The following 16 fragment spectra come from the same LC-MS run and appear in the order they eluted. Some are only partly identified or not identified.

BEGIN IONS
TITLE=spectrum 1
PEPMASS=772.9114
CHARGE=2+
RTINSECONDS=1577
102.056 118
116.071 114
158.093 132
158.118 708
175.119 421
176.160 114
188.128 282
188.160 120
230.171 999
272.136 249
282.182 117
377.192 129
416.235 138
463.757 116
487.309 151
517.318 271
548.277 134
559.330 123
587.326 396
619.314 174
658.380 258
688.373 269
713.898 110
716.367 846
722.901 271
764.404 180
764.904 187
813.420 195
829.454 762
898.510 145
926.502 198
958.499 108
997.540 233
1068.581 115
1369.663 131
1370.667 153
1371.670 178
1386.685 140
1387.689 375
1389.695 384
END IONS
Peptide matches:
#1 (+229.16)-EK(+100.02)EPIAASTNR	90%
Chemical formula: C62[13C]4H110N17[15N]O24 | Calculated monoisotopic mass: 1543.8045 Da | Matched intensity: 61% | From protein: Spectrin alpha chain, non-erythrocytic 1 (Sptan1, P16546) | Taxon: Mus musculus | Precursor neutral mass: 1543.808 Da
Ion assignments:
* 102.056 = E immonium
* 158.093 = y1-NH3
* 175.119 = y1
* 230.171 = intact tag
* 272.136 = y2-NH3
* 282.182 = int(PIA)
* 463.757 = b5^2+
* 548.277 = y5
* 559.330 = a2
* 587.326 = b2
* 619.314 = y6
* 688.373 = a3
* 716.367 = b3
* 764.404 = parent-NH3^2+
* 764.904 = parent-NH3^2+ M+1
* 813.420 = b4
* 829.454 = y8
* 898.510 = a5
* 926.502 = b5
* 958.499 = y9
* 997.540 = b6
* 1068.581 = b7

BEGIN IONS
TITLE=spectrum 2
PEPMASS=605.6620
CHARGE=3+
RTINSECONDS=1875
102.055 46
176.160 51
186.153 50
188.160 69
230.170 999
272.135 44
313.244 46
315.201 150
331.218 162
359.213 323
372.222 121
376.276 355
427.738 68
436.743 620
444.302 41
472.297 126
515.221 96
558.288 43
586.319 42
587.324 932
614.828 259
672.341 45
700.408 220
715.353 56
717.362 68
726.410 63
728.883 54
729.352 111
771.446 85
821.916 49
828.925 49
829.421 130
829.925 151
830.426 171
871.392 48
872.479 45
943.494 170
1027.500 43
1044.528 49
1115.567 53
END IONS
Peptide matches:
#1 (+229.16)-ELDIAGDED(-18.01)NRK(+229.16)	85%
Chemical formula: C71[13C]8H129N19[15N]2O27 | Calculated monoisotopic mass: 1813.9576 Da | Matched intensity: 80% | From protein: SH3 domain-binding glutamic acid-rich protein (Sh3bgr, Q9WUZ7) | Taxon: Mus musculus | Precursor neutral mass: 1813.964 Da
Ion assignments:
* 102.055 = E immonium
* 230.170 = intact tag
* 315.201 = y3-NH3^2+
* 331.218 = a1
* 359.213 = b1
* 372.222 = y4^2+
* 376.276 = y1
* 427.738 = y5-H2O^2+
* 436.743 = y5^2+
* 444.302 = a2
* 472.297 = b2
* 558.288 = y8^2+
* 587.324 = b3
* 614.828 = y9^2+
* 672.341 = y10^2+
* 700.408 = b4
* 726.410 = y4-NH3
* 728.883 = y11^2+
* 771.446 = b5
* 872.479 = y5
* 943.494 = b7
* 1027.500 = y7-NH3
* 1044.528 = y7
* 1115.567 = y8

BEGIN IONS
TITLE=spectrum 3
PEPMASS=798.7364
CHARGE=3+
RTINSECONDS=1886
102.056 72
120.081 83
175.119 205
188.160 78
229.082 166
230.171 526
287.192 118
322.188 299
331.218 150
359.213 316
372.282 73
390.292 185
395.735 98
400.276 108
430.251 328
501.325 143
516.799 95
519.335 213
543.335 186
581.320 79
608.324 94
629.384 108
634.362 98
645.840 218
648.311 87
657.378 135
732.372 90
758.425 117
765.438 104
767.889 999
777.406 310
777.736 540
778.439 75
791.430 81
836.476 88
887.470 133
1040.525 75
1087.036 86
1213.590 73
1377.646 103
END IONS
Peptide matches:
#1 (+229.16)-EAINQGM(+15.99)DEELERDE(+14.02)K(+229.16)	90%
Chemical formula: C93[13C]8H166N24[15N]2O38S | Calculated monoisotopic mass: 2393.1786 Da | Matched intensity: 52% | From protein: Pyruvate dehydrogenase E1 component subunit beta, mitochondrial (Pdhb, Q9D051) | Taxon: Mus musculus | Precursor neutral mass: 2393.187 Da
Ion assignments:
* 102.056 = E immonium
* 230.171 = intact tag
* 331.218 = a1
* 359.213 = b1
* 395.735 = y4^2+
* 430.251 = b2
* 501.325 = y2-H2O
* 516.799 = y6^2+
* 519.335 = y2
* 543.335 = b3
* 581.320 = y7^2+
* 629.384 = a4
* 634.362 = y3
* 645.840 = y8^2+
* 657.378 = b4
* 777.406 = parent-CH4SO^3+
* 777.736 = parent-CH4SO^3+ M+1
* 1040.525 = b8-CH4SO

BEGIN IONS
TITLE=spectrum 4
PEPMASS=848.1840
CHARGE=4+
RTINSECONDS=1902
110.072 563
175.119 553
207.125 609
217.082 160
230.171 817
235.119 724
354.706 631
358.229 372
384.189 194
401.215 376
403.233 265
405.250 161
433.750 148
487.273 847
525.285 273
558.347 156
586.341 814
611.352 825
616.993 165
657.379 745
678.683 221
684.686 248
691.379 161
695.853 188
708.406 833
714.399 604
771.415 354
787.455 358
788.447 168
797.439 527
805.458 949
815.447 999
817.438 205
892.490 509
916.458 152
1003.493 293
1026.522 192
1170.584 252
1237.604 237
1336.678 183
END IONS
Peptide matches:
#1 (+229.16)-QEVAGTPHSGAEK(+229.16)DADVSEESPPPLPER isolated at M+2	99%
Chemical formula: C139[13C]8H233N37[15N]2O52 | Calculated monoisotopic mass: 3386.6996 Da | Matched intensity: 87% | From protein: Tyrosine-protein phosphatase non-receptor type 12 (Ptpn12, P35831) | Taxon: Mus musculus | Precursor neutral mass: 3388.707 Da (M+2 peak)
Ion assignments:
* 110.072 = H immonium
* 175.119 = y1
* 207.125 = int(PH-CO)
* 217.082 = int(SE)
* 230.171 = intact tag
* 235.119 = int(PH)
* 354.706 = y6^2+
* 358.229 = b1
* 384.189 = y3-NH3
* 401.215 = y3
* 403.233 = y7^2+
* 405.250 = int(PPPL)
* 487.273 = b2
* 525.285 = b8^2+
* 558.347 = a3
* 586.341 = b3
* 611.352 = y5
* 657.379 = b4
* 684.686 = b16^3+
* 691.379 = y6-NH3
* 708.406 = y6
* 714.399 = b5
* 787.455 = y7-H2O
* 797.439 = b6-H2O
* 805.458 = y7
* 815.447 = b6
* 892.490 = y8
* 1026.522 = b16^2+
* 1237.604 = y11
* 1336.678 = y12

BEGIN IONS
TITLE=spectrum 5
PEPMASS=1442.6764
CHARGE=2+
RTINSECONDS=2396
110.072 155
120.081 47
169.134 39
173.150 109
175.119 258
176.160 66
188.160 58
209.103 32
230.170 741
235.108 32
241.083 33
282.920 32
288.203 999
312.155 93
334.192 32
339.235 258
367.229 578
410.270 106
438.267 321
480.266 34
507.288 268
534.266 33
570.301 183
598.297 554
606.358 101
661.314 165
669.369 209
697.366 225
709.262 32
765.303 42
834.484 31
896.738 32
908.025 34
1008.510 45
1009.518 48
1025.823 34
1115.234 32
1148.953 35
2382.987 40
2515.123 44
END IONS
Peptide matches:
#1 (+229.16)-HAC(+57.02)VPVDFEEVHVSSNADEEDIR isolated at M+1	90%
Chemical formula: C119[13C]4H188N33[15N]O44S | Calculated monoisotopic mass: 2882.3344 Da | Matched intensity: 80% | From protein: Isocitrate dehydrogenase [NAD] subunit gamma 1, mitochondrial (Idh3g, P70404) | Taxon: Mus musculus | Precursor neutral mass: 2883.338 Da (M+1 peak)
Ion assignments:
* 110.072 = H immonium
* 120.081 = F immonium
* 175.119 = y1
* 230.170 = intact tag
* 288.203 = y2
* 312.155 = int(PVD)
* 339.235 = a1
* 367.229 = b1
* 410.270 = a2
* 438.267 = b2
* 570.301 = a3
* 598.297 = b3
* 661.314 = y5
* 669.369 = a4
* 697.366 = b4
* 1008.510 = b7
* 1009.518 = b7 M+1

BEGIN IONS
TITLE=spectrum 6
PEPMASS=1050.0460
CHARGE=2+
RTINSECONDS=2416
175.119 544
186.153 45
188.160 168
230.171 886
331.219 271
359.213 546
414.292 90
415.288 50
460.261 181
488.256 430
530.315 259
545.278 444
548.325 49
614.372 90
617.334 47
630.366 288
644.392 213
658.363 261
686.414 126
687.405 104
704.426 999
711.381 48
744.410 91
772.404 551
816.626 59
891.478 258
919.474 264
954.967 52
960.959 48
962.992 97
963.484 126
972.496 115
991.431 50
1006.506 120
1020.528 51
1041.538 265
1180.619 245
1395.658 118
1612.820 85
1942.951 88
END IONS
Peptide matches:
#1 (+229.16)-EEGLNFPTYDGK(+229.16)DR	99%
Chemical formula: C87[13C]8H145N21[15N]2O30 | Calculated monoisotopic mass: 2098.0737 Da | Matched intensity: 83% | From protein: Calsequestrin-2 (Casq2, O09161) | Taxon: Mus musculus | Precursor neutral mass: 2098.077 Da
Ion assignments:
* 175.119 = y1
* 230.171 = intact tag
* 331.219 = a1
* 359.213 = b1
* 415.288 = int(GK(+229.16))
* 460.261 = a2
* 488.256 = b2
* 530.315 = int(DGK(+229.16))
* 545.278 = b3
* 630.366 = a4
* 658.363 = b4
* 686.414 = y4-H2O
* 687.405 = y4-NH3
* 704.426 = y4
* 744.410 = a5
* 772.404 = b5
* 891.478 = a6
* 919.474 = b6
* 962.992 = b13^2+
* 1041.538 = parent-NH3^2+
* 1180.619 = y8
* 1395.658 = b10

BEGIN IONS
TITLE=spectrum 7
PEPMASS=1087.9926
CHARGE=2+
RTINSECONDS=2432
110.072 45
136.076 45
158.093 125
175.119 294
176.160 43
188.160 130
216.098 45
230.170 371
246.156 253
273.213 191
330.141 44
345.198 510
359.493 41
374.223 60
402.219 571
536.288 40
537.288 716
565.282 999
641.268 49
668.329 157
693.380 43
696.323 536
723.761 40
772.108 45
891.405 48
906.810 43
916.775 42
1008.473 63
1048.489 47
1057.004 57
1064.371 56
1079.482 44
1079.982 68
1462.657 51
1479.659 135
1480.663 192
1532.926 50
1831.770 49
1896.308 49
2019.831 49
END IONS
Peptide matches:
#1 (+229.16)-DGYMPSQYNSQNWEAR	90%
Chemical formula: C91[13C]4H136N25[15N]O31S | Calculated monoisotopic mass: 2173.9690 Da | Matched intensity: 81% | Precursor neutral mass: 2173.971 Da
Ion assignments:
* 136.076 = Y immonium
* 158.093 = y1-NH3
* 175.119 = y1
* 216.098 = int(SQ)
* 230.170 = intact tag
* 246.156 = y2
* 330.141 = int(NSQ)
* 345.198 = b1
* 374.223 = a2
* 402.219 = b2
* 537.288 = a3
* 565.282 = b3
* 668.329 = a4
* 696.323 = b4
* 1008.473 = b7
* 1079.482 = parent-NH3^2+
* 1079.982 = parent-NH3^2+ M+1
* 1479.659 = y12
* 1480.663 = y12 M+1

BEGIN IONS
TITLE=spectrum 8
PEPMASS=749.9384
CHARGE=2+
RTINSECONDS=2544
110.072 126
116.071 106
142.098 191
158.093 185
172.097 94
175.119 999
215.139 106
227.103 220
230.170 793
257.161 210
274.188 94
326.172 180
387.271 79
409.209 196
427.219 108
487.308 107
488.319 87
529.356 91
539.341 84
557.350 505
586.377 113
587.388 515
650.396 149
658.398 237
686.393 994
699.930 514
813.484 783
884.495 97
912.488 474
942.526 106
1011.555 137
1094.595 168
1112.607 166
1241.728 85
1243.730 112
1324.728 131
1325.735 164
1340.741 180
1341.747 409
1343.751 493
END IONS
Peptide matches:
#1 (+229.16)-VK(+100.02)EPEVTIVR	90%
Chemical formula: C64[13C]4H116N15[15N]O21 | Calculated monoisotopic mass: 1497.8605 Da | Matched intensity: 70% | From protein: Obscurin (Obscn, A2AAJ9) | Taxon: Mus musculus | Precursor neutral mass: 1497.862 Da
Ion assignments:
* 158.093 = y1-NH3
* 175.119 = y1
* 215.139 = int(TI)
* 227.103 = int(EP)
* 230.170 = intact tag
* 257.161 = y2-NH3
* 274.188 = y2
* 326.172 = int(PEV)
* 387.271 = y3
* 427.219 = int(PEVT)
* 488.319 = y4
* 529.356 = a2
* 539.341 = b2-H2O
* 557.350 = b2
* 587.388 = y5
* 658.398 = a3
* 686.393 = b3
* 813.484 = y7
* 884.495 = a5
* 912.488 = b5
* 942.526 = y8
* 1011.555 = b6
* 1094.595 = b7-H2O
* 1112.607 = b7

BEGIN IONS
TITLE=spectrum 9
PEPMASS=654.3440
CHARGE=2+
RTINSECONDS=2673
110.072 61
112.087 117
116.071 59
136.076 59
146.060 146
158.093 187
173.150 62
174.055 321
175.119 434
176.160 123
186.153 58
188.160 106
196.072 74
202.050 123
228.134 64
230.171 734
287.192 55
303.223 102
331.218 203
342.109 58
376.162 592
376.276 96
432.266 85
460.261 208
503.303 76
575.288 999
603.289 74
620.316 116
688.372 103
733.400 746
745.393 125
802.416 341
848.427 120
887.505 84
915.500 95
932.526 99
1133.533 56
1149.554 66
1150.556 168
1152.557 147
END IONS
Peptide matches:
#1 (+229.16)-TEDIGGLW(+31.99)R	90%
Chemical formula: C54[13C]4H91N14[15N]O19 | Calculated monoisotopic mass: 1306.6720 Da | Matched intensity: 73% | From protein: Dimethylaniline monooxygenase [N-oxide-forming] 2 (Fmo2, Q8K2I3) | Taxon: Mus musculus | Precursor neutral mass: 1306.673 Da
Ion assignments:
* 112.087 = R-NH3 immonium
* 158.093 = y1-NH3
* 175.119 = y1
* 228.134 = int(IGG)
* 230.171 = intact tag
* 303.223 = a1
* 331.218 = b1
* 376.162 = y2-NH3
* 432.266 = a2
* 460.261 = b2
* 575.288 = b3
* 603.289 = y5-NH3
* 620.316 = y5
* 688.372 = b4
* 733.400 = y6
* 745.393 = b5
* 802.416 = b6
* 848.427 = y7
* 887.505 = a7
* 915.500 = b7

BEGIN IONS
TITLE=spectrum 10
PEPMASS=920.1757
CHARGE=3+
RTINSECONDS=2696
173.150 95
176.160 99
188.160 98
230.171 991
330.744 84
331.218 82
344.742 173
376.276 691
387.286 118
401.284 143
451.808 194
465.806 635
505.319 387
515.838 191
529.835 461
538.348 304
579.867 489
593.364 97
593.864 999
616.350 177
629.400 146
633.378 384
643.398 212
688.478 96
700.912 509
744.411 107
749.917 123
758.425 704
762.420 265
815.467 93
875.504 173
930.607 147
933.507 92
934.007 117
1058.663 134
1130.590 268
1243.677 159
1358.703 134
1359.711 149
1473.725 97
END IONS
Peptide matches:
#1 (+229.16)-TK(+229.16)LEQQVDDLEGS(-18.01)LEQEK(+229.16)	60%
#2 (+229.16)-TK(+229.16)LEQQVDDLE(-18.01)GSLEQEK(+229.16)	30%
Precursor neutral mass: 2757.505 Da
Ion assignments under the best match:
* 230.171 = intact tag
* 331.218 = b1
* 344.742 = b2^2+
* 376.276 = y1
* 401.284 = b3^2+
* 465.806 = b4^2+
* 505.319 = y2
* 529.835 = b5^2+
* 593.864 = b6^2+
* 616.350 = y3-NH3
* 633.378 = y3
* 643.398 = b7^2+
* 688.478 = b2
* 700.912 = b8^2+
* 744.411 = y4-H2O
* 749.917 = b9-NH3^2+
* 758.425 = b9^2+
* 762.420 = y4
* 875.504 = y5
* 930.607 = b4
* 933.507 = b13-H2O^2+
* 934.007 = b13-H2O^2+ M+1
* 1058.663 = b5
* 1130.590 = y8
* 1243.677 = y9
* 1358.703 = y10
* 1359.711 = y10 M+1
* 1473.725 = y11

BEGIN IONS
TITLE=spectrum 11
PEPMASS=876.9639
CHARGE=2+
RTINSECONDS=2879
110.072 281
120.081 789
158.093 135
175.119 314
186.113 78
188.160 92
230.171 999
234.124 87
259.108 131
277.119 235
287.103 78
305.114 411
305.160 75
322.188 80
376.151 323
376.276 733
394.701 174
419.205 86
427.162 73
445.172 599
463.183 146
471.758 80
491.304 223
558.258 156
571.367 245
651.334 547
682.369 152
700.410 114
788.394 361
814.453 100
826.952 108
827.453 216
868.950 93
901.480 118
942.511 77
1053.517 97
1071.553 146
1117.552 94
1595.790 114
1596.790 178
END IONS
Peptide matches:
#1 (+229.16)-LK(+100.02)ENQEFVNFR	90%
Chemical formula: C76[13C]4H122N19[15N]O24 | Calculated monoisotopic mass: 1751.9045 Da | Matched intensity: 38% | From protein: Protein NipSnap homolog 2 (Nipsnap2, O55126) | Taxon: Mus musculus | Precursor neutral mass: 1751.913 Da
Ion assignments:
* 120.081 = F immonium
* 158.093 = y1-NH3
* 175.119 = y1
* 230.171 = intact tag
* 305.160 = y2-NH3
* 322.188 = y2
* 419.205 = y3-NH3
* 471.758 = b5^2+
* 571.367 = b2
* 682.369 = y5
* 700.410 = b3
* 814.453 = b4
* 942.511 = b5
* 1053.517 = y8
* 1071.553 = b6

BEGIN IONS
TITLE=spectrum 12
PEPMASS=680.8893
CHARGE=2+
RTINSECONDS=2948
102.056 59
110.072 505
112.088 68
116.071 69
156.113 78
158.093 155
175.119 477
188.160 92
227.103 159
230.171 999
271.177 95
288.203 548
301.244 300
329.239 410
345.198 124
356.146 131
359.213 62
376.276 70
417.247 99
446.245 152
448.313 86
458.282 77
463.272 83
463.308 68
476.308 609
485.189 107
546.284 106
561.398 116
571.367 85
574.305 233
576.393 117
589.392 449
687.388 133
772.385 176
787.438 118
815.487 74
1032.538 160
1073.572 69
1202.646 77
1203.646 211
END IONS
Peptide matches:
#1 (+229.16)-VFIPEEELR	99%
Chemical formula: C60[13C]4H102N13[15N]O18 | Calculated monoisotopic mass: 1359.7601 Da | Matched intensity: 70% | From protein: Myomesin-1 (Myom1, Q62234) | Taxon: Mus musculus | Precursor neutral mass: 1359.764 Da
Ion assignments:
* 102.056 = E immonium
* 112.088 = R-NH3 immonium
* 158.093 = y1-NH3
* 175.119 = y1
* 227.103 = int(PE)
* 230.171 = intact tag
* 271.177 = y2-NH3
* 288.203 = y2
* 301.244 = a1
* 329.239 = b1
* 356.146 = int(PEE)
* 417.247 = y3
* 448.313 = a2
* 476.308 = b2
* 485.189 = int(PEEE)
* 546.284 = y4
* 561.398 = a3
* 589.392 = b3
* 772.385 = y6
* 815.487 = b5
* 1032.538 = y8
* 1073.572 = b7

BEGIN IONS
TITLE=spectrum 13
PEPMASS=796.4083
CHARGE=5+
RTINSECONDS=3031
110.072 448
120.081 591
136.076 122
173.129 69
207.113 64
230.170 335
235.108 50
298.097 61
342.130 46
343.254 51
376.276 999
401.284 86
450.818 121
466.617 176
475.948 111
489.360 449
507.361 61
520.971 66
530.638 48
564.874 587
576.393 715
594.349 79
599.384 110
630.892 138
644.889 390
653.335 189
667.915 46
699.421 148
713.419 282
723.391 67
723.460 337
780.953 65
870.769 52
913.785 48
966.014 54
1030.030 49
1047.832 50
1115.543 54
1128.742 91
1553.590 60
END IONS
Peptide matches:
#1 (+229.16)-K(+229.16)TLVLDC(+57.02)HYPEDEIGHEDEAESDIFSIK(+229.16) isolated at M+1	99%
Chemical formula: C167[13C]12H277N38[15N]3O58S | Calculated monoisotopic mass: 3976.0020 Da | Matched intensity: 81% | From protein: Complement component 1 Q subcomponent-binding protein, mitochondrial (C1qbp, O35658) | Taxon: Mus musculus | Precursor neutral mass: 3977.005 Da (M+1 peak)
Ion assignments:
* 110.072 = H immonium
* 120.081 = F immonium
* 136.076 = Y immonium
* 207.113 = int(FS-CO)
* 230.170 = intact tag
* 235.108 = int(FS)
* 298.097 = int(C(+57.02)H)
* 342.130 = int(PED)
* 376.276 = y1
* 401.284 = b3^2+
* 450.818 = b4^2+
* 475.948 = b8^3+
* 489.360 = y2
* 507.361 = b5^2+
* 564.874 = b6^2+
* 576.393 = y3
* 644.889 = b7^2+
* 713.419 = b8^2+
* 723.460 = y4
* 870.769 = b18^3+
* 913.785 = b19^3+
* 1030.030 = b13^2+
* 1047.832 = b23^3+
* 1128.742 = b6

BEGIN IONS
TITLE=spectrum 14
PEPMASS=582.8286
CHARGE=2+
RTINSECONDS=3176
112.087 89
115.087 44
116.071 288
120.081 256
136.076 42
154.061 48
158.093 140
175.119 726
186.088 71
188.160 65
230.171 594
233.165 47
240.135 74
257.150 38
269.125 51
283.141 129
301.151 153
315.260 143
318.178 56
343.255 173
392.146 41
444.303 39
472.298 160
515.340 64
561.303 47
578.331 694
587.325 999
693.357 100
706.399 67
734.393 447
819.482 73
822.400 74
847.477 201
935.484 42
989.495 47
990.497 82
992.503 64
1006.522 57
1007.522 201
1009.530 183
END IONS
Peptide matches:
#1 (+229.16)-IEDFLE(+14.02)R	90%
Chemical formula: C50[13C]4H86N11[15N]O16 | Calculated monoisotopic mass: 1163.6389 Da | Matched intensity: 77% | From protein: Small ribosomal subunit protein uS4 (Rps9, Q6ZWN5) | Taxon: Mus musculus | Precursor neutral mass: 1163.643 Da
Ion assignments:
* 112.087 = R-NH3 immonium
* 120.081 = F immonium
* 158.093 = y1-NH3
* 175.119 = y1
* 230.171 = intact tag
* 257.150 = int(LE(+14.02))
* 301.151 = y2-NH3
* 315.260 = a1
* 318.178 = y2
* 343.255 = b1
* 392.146 = int(EDF)
* 444.303 = a2
* 472.298 = b2
* 561.303 = y4-NH3
* 578.331 = y4
* 587.325 = b3
* 693.357 = y5
* 706.399 = a4
* 734.393 = b4
* 819.482 = a5
* 822.400 = y6
* 847.477 = b5

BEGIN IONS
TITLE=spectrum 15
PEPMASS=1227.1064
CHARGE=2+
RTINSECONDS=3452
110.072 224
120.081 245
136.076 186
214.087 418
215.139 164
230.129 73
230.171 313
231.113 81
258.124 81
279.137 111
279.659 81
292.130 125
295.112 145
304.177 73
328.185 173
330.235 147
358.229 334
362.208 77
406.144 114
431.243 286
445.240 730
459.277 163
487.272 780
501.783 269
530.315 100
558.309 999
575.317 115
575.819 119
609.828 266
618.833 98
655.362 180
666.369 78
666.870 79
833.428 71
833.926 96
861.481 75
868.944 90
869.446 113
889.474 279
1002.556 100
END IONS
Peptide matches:
#1 (+229.16)-QEAPPHIFSISDNAYQFM(+15.99)L	99%
Chemical formula: C109[13C]4H166N25[15N]O33S | Calculated monoisotopic mass: 2452.1936 Da | Matched intensity: 68% | Precursor neutral mass: 2452.198 Da
Ion assignments:
* 110.072 = H immonium
* 120.081 = F immonium
* 136.076 = Y immonium
* 215.139 = y2-CH4SO
* 230.171 = intact tag
* 279.137 = y2
* 292.130 = int(YQ)
* 295.112 = int(FM(+15.99))
* 330.235 = a1
* 358.229 = b1
* 362.208 = y3-CH4SO
* 459.277 = a2
* 487.272 = b2
* 530.315 = a3
* 558.309 = b3
* 609.828 = b9-H2O^2+
* 618.833 = b9^2+
* 655.362 = b4
* 666.369 = b10-H2O^2+
* 666.870 = b10-H2O^2+ M+1
* 833.428 = b13^2+
* 833.926 = b13^2+ M+1
* 861.481 = a6
* 868.944 = b14^2+
* 869.446 = b14^2+ M+1
* 889.474 = b6
* 1002.556 = b7

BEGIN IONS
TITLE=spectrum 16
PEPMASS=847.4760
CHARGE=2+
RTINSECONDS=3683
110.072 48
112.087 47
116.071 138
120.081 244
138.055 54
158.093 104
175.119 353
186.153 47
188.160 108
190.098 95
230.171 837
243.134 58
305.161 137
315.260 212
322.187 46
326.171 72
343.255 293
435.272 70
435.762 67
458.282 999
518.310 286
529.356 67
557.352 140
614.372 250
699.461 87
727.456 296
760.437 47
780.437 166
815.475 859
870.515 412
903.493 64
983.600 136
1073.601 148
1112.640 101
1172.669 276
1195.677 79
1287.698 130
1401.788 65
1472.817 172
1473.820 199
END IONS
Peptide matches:
#1 (+229.16)-LDVGLE(+14.02)LEM(+15.99)LFR	90%
Chemical formula: C74[13C]4H129N16[15N]O22S | Calculated monoisotopic mass: 1692.9323 Da | Matched intensity: 85% | From protein: Sarcalumenin (Srl, Q7TQ48) | Taxon: Mus musculus | Precursor neutral mass: 1692.937 Da
Ion assignments:
* 112.087 = R-NH3 immonium
* 120.081 = F immonium
* 158.093 = y1-NH3
* 175.119 = y1
* 230.171 = intact tag
* 243.134 = int(LE)
* 305.161 = y2-NH3
* 315.260 = a1
* 322.187 = y2
* 343.255 = b1
* 435.272 = y3
* 458.282 = b2
* 518.310 = y4-CH4SO
* 529.356 = a3
* 557.352 = b3
* 614.372 = b4
* 699.461 = a5
* 727.456 = b5
* 760.437 = y6-CH4SO
* 815.475 = parent-CH4SO^2+
* 870.515 = b6
* 903.493 = y7-CH4SO
* 983.600 = b7
* 1073.601 = y9-CH4SO
* 1112.640 = b8
* 1172.669 = y10-CH4SO
* 1195.677 = b9-CH4SO
* 1287.698 = y11-CH4SO

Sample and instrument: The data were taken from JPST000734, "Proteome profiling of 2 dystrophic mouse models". Source species: Mus musculus. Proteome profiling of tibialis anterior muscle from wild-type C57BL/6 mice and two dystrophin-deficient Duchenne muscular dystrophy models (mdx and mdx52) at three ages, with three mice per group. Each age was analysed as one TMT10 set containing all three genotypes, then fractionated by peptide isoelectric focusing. Conditions of this sample: strain: C57BL/6 background; material: tibialis anterior muscle; health: mixed: healthy and Duchenne muscular dystrophy models; multiplexed genotypes: wild type, mdx, mdx52 (3 mice each); fraction: IEF fraction 33. The digest was prepared with trypsin. MS2 spectra: HCD, acquired on Q Exactive.